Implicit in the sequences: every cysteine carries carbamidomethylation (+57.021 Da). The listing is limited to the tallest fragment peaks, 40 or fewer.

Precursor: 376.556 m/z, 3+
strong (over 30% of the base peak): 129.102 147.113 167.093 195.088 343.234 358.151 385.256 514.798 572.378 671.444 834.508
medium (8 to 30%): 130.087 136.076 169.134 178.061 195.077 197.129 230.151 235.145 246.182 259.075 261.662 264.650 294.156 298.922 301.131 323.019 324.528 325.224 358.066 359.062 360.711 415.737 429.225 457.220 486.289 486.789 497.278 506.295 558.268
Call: VGHYVTKPVK
Match probability: 0.99
Next best: none
Modifications: none
Intensity explained: 75%
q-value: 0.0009
Residues whose order the peaks leave open: T6-K7
Matched peaks: 195.088 [internal GH], 129.102 [a2], 343.234 [y3], 834.508 [y7], 514.798 [y9^2], 358.151 [internal GHY], 147.113 [y1], 671.444 [y6], 572.378 [y5], 167.093 [internal GH-CO], 457.220 [b4], 169.134 [internal PV-CO], 294.156 [b3], 197.129 [internal PV], 130.087 [y1-NH3], 324.528 [y8^3], 429.225 [a4], 246.182 [y2], 230.151 [internal TK], 301.131 [internal HY], 136.076 [imm(Y)], 325.224 [y3-H2O], 486.289 [y8^2]

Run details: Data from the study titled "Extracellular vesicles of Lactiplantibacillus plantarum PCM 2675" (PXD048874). Sample conditions: organism: Lactiplantibacillus plantarum; strain: PCM 2675; material: extracellular vesicles; medium: MRS agar. Proteolytic enzyme: trypsin. The instrument was Q Exactive HF.